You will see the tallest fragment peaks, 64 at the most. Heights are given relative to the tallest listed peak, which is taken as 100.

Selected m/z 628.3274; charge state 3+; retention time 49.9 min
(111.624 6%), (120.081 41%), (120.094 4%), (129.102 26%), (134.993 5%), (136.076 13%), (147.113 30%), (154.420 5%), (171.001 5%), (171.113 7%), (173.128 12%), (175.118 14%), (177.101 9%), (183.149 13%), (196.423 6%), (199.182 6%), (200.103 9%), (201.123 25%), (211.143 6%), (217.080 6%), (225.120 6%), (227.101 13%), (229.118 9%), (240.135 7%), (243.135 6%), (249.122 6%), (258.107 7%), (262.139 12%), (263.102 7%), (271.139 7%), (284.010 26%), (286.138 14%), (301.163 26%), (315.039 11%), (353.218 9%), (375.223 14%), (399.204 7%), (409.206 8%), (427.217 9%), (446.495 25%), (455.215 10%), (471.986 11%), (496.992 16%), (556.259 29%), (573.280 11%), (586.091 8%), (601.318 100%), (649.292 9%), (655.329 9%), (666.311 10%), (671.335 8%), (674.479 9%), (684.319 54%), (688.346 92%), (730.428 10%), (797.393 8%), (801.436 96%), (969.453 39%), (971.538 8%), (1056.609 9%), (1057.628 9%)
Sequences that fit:
  PLSEEQLDGILSPELDK (0.99)
Modifications: none
Chemical formula: C82H135N19O31
Mass error: +1.7 ppm
Measured neutral mass: 1881.960 Da
Annotation:
(111.624 6%) ?, (120.081 41%) ?, (120.094 4%) ?, (129.102 26%) y1-18, (134.993 5%) ?, (136.076 13%) ?, (147.113 30%) y1, (154.420 5%) ?, (171.001 5%) ?, (171.113 7%) int(GI), (173.128 12%) int(LS-28), (175.118 14%) ?, (177.101 9%) ?, (183.149 13%) a2, (196.423 6%) ?, (199.182 6%) ?, (200.103 9%) ?, (201.123 25%) int(LS), (211.143 6%) b2, (217.080 6%) int(SE), (225.120 6%) ?, (227.101 13%) int(PE), (229.118 9%) int(LD), (240.135 7%) ?, (243.135 6%) int(EL), (249.122 6%) ?, (258.107 7%) int(EQ), (262.139 12%) y2, (263.102 7%) ?, (271.139 7%) ?, (284.010 26%) ?, (286.138 14%) int(LDG), (301.163 26%) y5^2, (315.039 11%) ?, (353.218 9%) ?, (375.223 14%) y3, (399.204 7%) ?, (409.206 8%) b4-18, (427.217 9%) b4, (446.495 25%) ?, (455.215 10%) int(PELD), (471.986 11%) ?, (496.992 16%) ?, (556.259 29%) b5, (573.280 11%) ?, (586.091 8%) ?, (601.318 100%) y5, (649.292 9%) ?, (655.329 9%) ?, (666.311 10%) b6-18, (671.335 8%) ?, (674.479 9%) ?, (684.319 54%) b6, (688.346 92%) y6, (730.428 10%) ?, (797.393 8%) ?, (801.436 96%) y7, (969.453 39%) b9, (971.538 8%) y9, (1056.609 9%) ?, (1057.628 9%) ?

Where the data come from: The analysed material came from Homo sapiens. The digest was prepared with trypsin. Fragmentation type: HCD.